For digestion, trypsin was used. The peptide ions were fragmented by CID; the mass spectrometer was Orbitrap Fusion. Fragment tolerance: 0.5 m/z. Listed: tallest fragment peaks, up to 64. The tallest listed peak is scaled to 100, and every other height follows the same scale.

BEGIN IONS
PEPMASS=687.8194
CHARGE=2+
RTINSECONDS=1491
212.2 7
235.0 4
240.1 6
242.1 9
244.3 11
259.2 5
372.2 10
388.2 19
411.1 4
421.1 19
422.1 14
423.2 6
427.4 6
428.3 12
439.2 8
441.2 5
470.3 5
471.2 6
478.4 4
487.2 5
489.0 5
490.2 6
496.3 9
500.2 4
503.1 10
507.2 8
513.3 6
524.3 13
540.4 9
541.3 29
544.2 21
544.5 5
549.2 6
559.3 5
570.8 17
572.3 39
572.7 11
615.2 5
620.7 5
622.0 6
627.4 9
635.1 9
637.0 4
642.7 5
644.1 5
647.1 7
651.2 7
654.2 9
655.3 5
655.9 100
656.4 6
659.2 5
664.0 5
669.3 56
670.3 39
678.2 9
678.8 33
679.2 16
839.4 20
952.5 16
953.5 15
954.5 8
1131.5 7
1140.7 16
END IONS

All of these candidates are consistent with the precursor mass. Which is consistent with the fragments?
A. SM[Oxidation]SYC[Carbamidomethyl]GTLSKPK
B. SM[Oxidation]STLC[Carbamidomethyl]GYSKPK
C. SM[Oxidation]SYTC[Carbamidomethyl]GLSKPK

Option B: SM[Oxidation]STLC[Carbamidomethyl]GYSKPK. The counts of b and y ions that match are 9 for A, 13 for B and 9 for C.

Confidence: confident
Assigned peaks: 244.3 y2, 372.2 y3, 839.4 y7, 952.5 y8, 1140.7 y10, 570.8 y10^2, 235.0 b2, 1131.5 b10, 441.2 y4-H2O, 678.2 b6-H2O, 678.8 parent-H2O^2